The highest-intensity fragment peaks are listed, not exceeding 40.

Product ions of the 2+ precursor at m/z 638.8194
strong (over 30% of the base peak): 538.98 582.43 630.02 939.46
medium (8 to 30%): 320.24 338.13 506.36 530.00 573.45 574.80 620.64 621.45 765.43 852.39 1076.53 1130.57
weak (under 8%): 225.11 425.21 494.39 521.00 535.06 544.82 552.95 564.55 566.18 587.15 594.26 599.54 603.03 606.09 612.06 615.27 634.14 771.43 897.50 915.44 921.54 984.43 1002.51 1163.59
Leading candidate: ISHSSMQGSSKK
Probability correct: 99%
Calculated mass: 1275.6241 Da
Precursor mass error: +0.1 ppm
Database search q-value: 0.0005
From protein: Lamin isoform X1 (LMNA, A0ABM5F3T8)
Observed mass: 1275.624 Da
Ion assignments: 506.36 = y5, 765.43 = y7, 852.39 = y8, 939.46 = y9, 1076.53 = y10, 538.98 = y10 2+, 1163.59 = y11, 582.43 = y11 2+, 338.13 = b3, 425.21 = b4, 771.43 = b7, 915.44 = b9, 1002.51 = b10, 1130.57 = b11, 921.54 = y9-H2O, 530.00 = y10-H2O 2+, 573.45 = y11-H2O 2+, 320.24 = b3-H2O, 494.39 = b5-H2O, 897.50 = b9-H2O, 984.43 = b10-H2O, 615.27 = a6, 630.02 = precursor-H2O 2+

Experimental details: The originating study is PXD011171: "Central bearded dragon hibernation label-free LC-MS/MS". The biological source of the sample is Pogona vitticeps. Digestion: trypsin. The experiment used Orbitrap Fusion Lumos as its mass spectrometer. Fragment masses are of low resolution, good to about 0.5 m/z.